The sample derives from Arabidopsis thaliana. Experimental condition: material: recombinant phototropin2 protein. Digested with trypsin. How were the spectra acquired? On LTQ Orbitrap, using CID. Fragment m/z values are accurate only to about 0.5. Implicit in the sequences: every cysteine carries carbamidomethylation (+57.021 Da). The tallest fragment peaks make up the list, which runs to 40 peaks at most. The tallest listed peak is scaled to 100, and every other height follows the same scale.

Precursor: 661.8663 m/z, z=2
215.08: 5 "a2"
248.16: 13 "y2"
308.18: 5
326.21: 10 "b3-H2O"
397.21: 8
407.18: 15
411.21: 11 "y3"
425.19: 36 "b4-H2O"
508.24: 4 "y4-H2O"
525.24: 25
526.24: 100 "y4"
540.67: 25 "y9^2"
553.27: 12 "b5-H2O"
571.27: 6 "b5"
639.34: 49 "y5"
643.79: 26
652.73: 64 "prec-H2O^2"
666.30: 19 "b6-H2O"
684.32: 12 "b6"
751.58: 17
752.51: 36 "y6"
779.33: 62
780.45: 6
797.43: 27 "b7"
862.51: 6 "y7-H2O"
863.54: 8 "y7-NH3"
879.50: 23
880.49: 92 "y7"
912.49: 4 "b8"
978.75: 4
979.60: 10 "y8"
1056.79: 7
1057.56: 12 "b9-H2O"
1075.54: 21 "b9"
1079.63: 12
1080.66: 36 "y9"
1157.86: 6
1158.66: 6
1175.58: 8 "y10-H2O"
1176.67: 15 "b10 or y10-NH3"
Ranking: {"EITVQLIN(deam)YTK": "99%"}
Modified residues: deamidation on N8
Mass error: +3.9 ppm
Share of listed intensity explained: 74%
Bonds covered: 8 of 10
Residues the ladder does not order: E1-I2, T10-K11